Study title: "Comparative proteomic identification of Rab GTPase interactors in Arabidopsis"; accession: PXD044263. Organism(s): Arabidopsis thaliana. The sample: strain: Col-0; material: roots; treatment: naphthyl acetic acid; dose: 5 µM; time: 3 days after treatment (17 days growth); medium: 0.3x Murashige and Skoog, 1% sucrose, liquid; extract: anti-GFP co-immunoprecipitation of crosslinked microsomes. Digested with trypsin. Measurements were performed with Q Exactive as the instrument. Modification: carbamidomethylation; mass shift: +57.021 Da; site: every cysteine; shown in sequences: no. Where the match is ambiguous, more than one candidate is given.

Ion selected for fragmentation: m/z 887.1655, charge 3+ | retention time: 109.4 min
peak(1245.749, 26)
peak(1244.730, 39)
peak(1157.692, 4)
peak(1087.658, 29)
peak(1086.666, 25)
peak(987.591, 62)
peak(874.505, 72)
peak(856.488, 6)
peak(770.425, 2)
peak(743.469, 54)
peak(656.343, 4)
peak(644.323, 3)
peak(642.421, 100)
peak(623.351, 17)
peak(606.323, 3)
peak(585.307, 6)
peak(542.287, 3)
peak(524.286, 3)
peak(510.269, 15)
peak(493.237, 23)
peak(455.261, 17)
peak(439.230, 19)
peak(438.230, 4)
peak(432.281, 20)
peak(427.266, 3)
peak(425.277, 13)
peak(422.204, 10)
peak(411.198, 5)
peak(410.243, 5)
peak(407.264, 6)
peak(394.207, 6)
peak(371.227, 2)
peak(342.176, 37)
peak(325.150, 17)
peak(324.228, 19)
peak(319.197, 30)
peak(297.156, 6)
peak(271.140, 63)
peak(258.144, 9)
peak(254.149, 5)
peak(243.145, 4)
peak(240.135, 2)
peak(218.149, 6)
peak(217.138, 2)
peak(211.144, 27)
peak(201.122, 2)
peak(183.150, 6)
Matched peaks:
* 183.150 = internal-PL-28
* 201.122 = y_2-17
* 211.144 = internal-PL
* 218.149 = y_2
* 240.135 = internal-VSA-18
* 243.145 = a_3
* 258.144 = internal-VSA
* 271.140 = b_3
* 319.197 = y_3
* 324.228 = internal-PLL
* 325.150 = b_4-17
* 342.176 = b_4
* 371.227 = internal-VALS
* 425.277 = internal-TPLL
* 427.266 = a_5
* 432.281 = y_4
* 438.230 = b_5-17
* 455.261 = b_5
* 524.286 = b_6-18
* 542.287 = b_6
* 623.351 = b_7-18
* 642.421 = y_6
* 743.469 = y_7
* 856.488 = y_8-18
* 874.505 = y_8
* 987.591 = y_9
* 1086.666 = y_10
* 1157.692 = y_11
* 1244.730 = y_12
Candidate peptides:
- GNVALSVLMTAASTVSAVIMTPLLTAK - 99%
Theoretical neutral mass: 2658.4700 Da
Precursor mass error: +1.8 ppm
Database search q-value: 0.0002
Protein: Probable sodium/metabolite cotransporter BASS1, chloroplastic (BASS1, Q93YR2)
Protein positions: 210-236
Neutral mass: 2658.475 Da
Order not fixed by the main ion series: G1-V3, V7-V15, P22-L23, A26-K27